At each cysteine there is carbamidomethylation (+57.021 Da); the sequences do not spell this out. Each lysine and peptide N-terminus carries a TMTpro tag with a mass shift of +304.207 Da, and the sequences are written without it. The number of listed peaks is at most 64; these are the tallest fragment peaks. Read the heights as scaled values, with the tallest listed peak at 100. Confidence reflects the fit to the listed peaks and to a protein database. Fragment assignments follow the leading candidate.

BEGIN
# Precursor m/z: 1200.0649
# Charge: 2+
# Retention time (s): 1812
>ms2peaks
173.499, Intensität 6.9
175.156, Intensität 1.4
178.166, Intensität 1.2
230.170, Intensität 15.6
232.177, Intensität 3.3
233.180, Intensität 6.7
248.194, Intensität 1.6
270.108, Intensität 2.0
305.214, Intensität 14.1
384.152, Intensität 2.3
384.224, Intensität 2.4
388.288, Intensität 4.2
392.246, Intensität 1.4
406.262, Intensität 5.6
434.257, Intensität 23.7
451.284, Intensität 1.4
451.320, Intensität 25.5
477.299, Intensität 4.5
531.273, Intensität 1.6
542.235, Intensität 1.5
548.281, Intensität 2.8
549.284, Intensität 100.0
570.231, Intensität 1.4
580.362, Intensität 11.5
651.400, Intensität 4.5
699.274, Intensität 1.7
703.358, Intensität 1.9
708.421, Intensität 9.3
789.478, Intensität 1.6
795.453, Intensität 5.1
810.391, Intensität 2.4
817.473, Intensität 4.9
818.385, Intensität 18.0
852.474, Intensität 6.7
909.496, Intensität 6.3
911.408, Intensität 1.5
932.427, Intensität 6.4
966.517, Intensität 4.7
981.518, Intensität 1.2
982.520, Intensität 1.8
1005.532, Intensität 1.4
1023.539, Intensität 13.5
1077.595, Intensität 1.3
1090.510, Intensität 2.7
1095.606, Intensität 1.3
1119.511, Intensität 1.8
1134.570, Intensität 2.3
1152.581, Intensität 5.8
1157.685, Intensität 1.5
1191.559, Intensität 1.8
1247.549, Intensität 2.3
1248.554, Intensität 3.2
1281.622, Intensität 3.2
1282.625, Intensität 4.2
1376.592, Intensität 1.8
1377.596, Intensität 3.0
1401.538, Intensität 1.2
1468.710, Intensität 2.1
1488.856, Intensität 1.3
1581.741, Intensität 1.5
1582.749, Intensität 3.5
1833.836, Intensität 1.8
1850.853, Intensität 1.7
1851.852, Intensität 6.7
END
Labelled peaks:
451.32 → y1 +K
580.36 → y2 +E
651.40 → y3 +A
708.42 → y4 +G
795.45 → y5 +S
852.47 → y6 +G
909.50 → y7 +G
966.52 → y8 +G
1023.54 → y9 +G
1152.58 → y10 +E
1281.62 → y11 +E
1581.74 → y13 +NW
1850.85 → y16 +PGD
434.26 → b1 +E
549.28 → b2 +D
703.36 → b4 +PG
818.39 → b5 +D
932.43 → b6 +N
1247.55 → b8 +WE
1376.59 → b9 +E
1005.53 → y9-H2O
1134.57 → y10-H2O
1833.84 → y16-NH3
531.27 → b2-H2O
406.26 → a1
1191.56 → precursor-NH3 2+
270.11 → int(DPG)
384.15 → int(PGDN)
570.23 → int(PGDNW)
699.27 → int(PGDNWE)
305.21 → tag ion
1248.55 → b8 M+1
1282.63 → y11 M+1
What it could be:
1. EDPGDNWEEGGGGSGAEK - 99%
Elemental formula: C88[13C]14H153N23[15N]4O39; Share of listed intensity explained: 76%; Bonds covered: 16 of 17; Protein match: Protein CDV3 homolog (Cdv3, Q5XIM5); Position in protein: 142-159; Organism: Rattus norvegicus; Residues whose order the peaks leave open: P3-G4

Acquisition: The origin of the sample is Rattus norvegicus. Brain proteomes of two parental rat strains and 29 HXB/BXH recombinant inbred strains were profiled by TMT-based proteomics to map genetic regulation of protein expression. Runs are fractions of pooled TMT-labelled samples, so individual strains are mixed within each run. Experimental condition: material: whole brain. Protein digestion was performed with trypsin. Run on Orbitrap Fusion, fragmented with HCD.